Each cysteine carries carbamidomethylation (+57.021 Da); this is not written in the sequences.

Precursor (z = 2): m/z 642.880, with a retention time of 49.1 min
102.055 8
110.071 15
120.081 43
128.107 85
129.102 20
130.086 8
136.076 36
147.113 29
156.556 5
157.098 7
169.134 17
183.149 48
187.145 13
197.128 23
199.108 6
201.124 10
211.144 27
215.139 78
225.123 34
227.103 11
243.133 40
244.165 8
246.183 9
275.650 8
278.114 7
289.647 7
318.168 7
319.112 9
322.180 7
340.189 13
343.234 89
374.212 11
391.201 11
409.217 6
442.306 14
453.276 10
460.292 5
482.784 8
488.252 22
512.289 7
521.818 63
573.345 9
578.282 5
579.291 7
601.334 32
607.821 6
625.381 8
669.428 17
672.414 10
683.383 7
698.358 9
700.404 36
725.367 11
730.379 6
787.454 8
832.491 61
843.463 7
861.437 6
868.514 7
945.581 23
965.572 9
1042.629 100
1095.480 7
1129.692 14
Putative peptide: [Acetyl]-LSPIYNLVPVK
Conf.: secure, 99%
PTMs: acetylation on the N-terminus
Formula: C62H101N13O16
Calculated monoisotopic mass: 1283.7489 Da
Matched intensity: 75%
Cleavages seen: 9 of 10
Protein's organism: Homo sapiens
Marked peaks:
mz,ion
128.107,a1
129.102,y1-H2O
130.086,y1-NH3
136.076,Imm-Y
147.113,y1
169.134,VP-CO internal
183.149,PI-CO internal
197.128,VP internal
211.144,PI internal
215.139,a2
225.123,b2-H2O
243.133,b2
246.183,y2
278.114,YN internal
322.180,b3-H2O
340.189,b3
343.234,y3
391.201,IYN internal
442.306,y4
453.276,b4
488.252,PIYN internal
521.818,y9^2+
601.334,PIYNL internal
669.428,y6
700.404,PIYNLV internal
730.379,b6
832.491,y7
843.463,b7
945.581,y8
1042.629,y9

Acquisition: In terms of species, the sample is from Homo sapiens. Digestion protease: trypsin. The peptide ions were fragmented by HCD.